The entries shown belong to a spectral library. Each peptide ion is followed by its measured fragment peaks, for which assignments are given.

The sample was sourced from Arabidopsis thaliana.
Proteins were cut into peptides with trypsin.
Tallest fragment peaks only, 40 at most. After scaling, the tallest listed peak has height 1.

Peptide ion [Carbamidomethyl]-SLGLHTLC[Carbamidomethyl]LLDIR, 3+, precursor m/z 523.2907
146.7571  0.14
167.0923  0.08
175.1182  0.24 <y1>
185.1280  0.23
197.1275  0.13
212.1395  0.11
230.1491  0.68 <a2>
258.1450  0.08 <b2>
261.1592  0.07
288.2024  1.00 <y2>
290.1577  0.11
308.1714  0.09 <internal GLH>
311.1720  0.09
360.1907  0.21
403.2277  0.23 <y3>
409.2190  0.10 <internal GLHT>
432.7328  0.07
470.2433  0.08 <b8++>
516.3127  0.19 <y4>
532.2700  0.15
561.8077  0.10 <y9-H2O++>
570.8126  0.24 <y9++>
573.3480  0.13
629.3954  0.18 <y5>
645.3557  0.19
646.8654  0.12 <y11-H2O++>
647.3632  0.17 <y11-H2O++ isotope>
655.8646  0.39 <y11++>
712.4069  0.14 <y12++>
779.4322  0.07 <b7>
787.4413  0.13
789.4274  0.28 <y6>
790.4203  0.10
795.4248  0.08
801.4467  0.07
902.5067  0.17 <y7>
1003.5537  0.34 <y8>
1005.5115  0.07
1023.5337  0.11
1482.2032  0.07
Est. probability: 85%